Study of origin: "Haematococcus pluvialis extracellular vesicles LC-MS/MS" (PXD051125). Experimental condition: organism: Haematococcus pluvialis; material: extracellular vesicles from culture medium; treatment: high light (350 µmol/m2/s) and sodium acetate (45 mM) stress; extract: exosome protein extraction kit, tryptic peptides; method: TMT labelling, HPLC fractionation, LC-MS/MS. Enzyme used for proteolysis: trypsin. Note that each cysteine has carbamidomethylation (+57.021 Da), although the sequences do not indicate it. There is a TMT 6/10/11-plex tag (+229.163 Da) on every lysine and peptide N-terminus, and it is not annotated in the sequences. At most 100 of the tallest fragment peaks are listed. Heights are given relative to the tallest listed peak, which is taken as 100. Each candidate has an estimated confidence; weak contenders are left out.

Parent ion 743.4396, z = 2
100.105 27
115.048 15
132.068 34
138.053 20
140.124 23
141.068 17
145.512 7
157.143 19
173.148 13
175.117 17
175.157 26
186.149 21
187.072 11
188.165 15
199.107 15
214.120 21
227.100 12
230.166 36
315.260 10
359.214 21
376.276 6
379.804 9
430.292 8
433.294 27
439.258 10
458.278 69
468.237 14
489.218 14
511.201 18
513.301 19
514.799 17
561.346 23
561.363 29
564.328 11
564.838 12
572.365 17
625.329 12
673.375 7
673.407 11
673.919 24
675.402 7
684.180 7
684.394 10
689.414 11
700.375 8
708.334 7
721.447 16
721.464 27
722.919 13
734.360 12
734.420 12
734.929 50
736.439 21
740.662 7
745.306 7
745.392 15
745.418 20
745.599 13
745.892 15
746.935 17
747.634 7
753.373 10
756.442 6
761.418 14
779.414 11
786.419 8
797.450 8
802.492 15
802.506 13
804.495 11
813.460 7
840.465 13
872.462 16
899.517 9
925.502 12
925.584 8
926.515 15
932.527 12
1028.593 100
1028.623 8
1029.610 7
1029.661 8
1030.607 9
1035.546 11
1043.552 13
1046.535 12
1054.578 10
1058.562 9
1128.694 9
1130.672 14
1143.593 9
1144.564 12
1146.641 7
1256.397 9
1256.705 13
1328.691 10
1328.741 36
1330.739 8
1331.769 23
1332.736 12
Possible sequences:
  EVPELQQGK, probability 99%
Modified residues: only the fixed ones
Formula: C60[13C]8H114N14[15N]2O20
Theoretical neutral mass: 1484.8604 Da
Backbone bonds with an ion: 7 of 8
Protein match: ABC transporter domain-containing protein (HaLaN_08024, A0A699YZE5)
Observed mass: 1484.865 Da
Peak annotations:
- 359.214: b1
- 376.276: y1
- 430.292: a2
- 433.294: y2
- 458.278: b2
- 514.799: y7^2
- 561.363: y3
- 564.328: y8^2
- 689.414: y4
- 734.420: precursor-H2O^2
- 734.929: precursor-NH3^2
- 797.450: b5
- 802.492: y5
- 925.502: b6
- 1028.593: y7